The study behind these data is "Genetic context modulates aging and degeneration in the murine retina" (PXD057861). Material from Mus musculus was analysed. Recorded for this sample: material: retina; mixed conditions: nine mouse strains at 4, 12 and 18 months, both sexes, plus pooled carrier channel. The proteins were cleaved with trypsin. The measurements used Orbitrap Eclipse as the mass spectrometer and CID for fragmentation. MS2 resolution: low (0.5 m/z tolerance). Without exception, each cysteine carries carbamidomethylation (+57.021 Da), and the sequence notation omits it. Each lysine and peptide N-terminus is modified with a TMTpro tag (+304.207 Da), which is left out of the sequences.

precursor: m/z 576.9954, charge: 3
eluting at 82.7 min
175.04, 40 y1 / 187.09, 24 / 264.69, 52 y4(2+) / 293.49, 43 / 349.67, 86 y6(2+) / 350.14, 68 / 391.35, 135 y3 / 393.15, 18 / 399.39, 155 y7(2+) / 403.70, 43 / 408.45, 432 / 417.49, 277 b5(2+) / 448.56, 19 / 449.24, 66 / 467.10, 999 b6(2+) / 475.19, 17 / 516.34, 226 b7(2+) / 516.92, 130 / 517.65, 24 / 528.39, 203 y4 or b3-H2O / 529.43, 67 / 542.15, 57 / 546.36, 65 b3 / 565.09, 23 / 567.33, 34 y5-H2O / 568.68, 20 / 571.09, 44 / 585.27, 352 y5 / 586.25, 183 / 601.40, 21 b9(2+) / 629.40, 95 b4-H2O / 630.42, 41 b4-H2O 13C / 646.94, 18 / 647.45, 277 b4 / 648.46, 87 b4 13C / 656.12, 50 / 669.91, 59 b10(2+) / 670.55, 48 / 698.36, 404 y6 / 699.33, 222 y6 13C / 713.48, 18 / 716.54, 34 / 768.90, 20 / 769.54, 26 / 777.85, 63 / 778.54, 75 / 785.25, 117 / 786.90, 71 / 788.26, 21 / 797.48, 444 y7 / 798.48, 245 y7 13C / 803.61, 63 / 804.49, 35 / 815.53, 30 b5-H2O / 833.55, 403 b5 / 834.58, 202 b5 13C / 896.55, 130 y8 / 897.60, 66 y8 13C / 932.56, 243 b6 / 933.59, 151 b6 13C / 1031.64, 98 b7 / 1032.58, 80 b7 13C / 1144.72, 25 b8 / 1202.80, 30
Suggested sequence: LGATWVVLGHSER (prob. 0.99)
Calculated monoisotopic mass: 1727.9643 Da
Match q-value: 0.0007
Source protein: Triosephosphate isomerase (Tpi1, P17751)
Position in protein: 87-99
Species: Mus musculus
Stretches of unproven order: L1-A3, S11-E12